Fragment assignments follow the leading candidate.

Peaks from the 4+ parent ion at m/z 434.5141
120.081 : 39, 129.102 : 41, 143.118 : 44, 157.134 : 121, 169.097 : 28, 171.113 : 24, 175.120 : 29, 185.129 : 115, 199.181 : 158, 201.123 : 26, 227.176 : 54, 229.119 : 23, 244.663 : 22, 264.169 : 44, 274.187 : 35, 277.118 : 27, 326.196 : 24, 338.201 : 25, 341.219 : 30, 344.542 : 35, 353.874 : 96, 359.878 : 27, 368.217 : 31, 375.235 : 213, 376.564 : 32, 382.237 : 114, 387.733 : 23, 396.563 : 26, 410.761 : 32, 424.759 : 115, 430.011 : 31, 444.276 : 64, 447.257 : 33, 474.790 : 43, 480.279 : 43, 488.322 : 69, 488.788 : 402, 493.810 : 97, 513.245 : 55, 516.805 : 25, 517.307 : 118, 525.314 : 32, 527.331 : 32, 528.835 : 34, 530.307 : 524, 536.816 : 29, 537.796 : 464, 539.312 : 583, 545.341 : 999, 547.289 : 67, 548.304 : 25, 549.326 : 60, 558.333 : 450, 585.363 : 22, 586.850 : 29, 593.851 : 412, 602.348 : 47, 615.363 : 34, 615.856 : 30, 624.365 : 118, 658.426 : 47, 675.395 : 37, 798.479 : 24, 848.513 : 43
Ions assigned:
mz,ion
175.120,y1 +R
274.187,y2 +V
375.235,y3 +T
488.322,y4 +L
244.663,y4++
545.341,y5 +G
658.426,y6 +L
185.129,b2 +LA
368.217,b7++
848.513,b8 +L
424.759,b8++
488.788,b9++ +Q
326.196,b9+++
539.312,b10++ +T
359.878,b10+++
624.365,b12++ +LG
527.331,y5-H2O
264.169,y5-H2O++
480.279,b9-NH3++
530.307,b10-H2O++
586.850,b11-H2O++
615.363,b12-H2O++
615.856,b12-NH3++
157.134,a2
430.011,parent-H2O++++
143.118,internal LG-CO
171.113,internal LG
201.123,internal SL
Peptide matches:
  LARHSLGLQTLGLTVR (prob. 99%)
Modifications: none
Calculated mass: 1734.0264 Da
Intensity explained: 57%
Measured neutral mass: 1734.027 Da

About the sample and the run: The sample: run type: standard. Fragmentation technique: HCD. Material: synthetic peptides.